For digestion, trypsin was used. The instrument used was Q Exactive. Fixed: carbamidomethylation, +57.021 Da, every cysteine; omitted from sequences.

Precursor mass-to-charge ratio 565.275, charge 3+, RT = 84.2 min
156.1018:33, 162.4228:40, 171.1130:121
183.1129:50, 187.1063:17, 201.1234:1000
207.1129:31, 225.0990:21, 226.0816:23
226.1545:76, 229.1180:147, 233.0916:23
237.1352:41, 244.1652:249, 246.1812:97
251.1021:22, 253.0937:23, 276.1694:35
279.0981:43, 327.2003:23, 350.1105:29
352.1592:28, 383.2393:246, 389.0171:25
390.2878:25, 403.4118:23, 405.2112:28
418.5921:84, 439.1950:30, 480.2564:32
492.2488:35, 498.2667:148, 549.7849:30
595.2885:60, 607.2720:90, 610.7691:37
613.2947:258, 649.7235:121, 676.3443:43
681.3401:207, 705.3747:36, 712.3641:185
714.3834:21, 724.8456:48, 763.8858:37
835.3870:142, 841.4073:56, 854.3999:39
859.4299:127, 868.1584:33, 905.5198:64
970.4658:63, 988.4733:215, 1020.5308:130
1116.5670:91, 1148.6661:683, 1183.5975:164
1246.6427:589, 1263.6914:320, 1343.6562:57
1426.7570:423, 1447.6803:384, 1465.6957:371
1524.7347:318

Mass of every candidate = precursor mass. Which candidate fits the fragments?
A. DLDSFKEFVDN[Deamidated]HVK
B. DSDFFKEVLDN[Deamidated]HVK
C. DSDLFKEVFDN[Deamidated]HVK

The peptide is DLDSFKEFVDN[Deamidated]HVK (A). Matched b and y ions per candidate: 11 for A, 4 for B and 8 for C.

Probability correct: 99%
Marked peaks: a2 (201.1234) | internal N[Deamidated]H-CO (225.0990) | b2 (229.1180) | internal HV (237.1352) | y2 (246.1812) | internal N[Deamidated]H (253.0937) | internal FK (276.1694) | internal N[Deamidated]HV (352.1592) | y3 (383.2393) | internal FKE (405.2112) | y4-H2O (480.2564) | internal SFKE (492.2488) | y4 (498.2667) | y9-H2O++ (549.7849) | y5-H2O (595.2885) | y5 (613.2947) | y6 (712.3641) | b7 (835.3870) | y7 (859.4299) | y8-H2O (970.4658) | y8 (988.4733) | y9 (1116.5670) | y12-H2O (1447.6803) | y12 (1465.6957)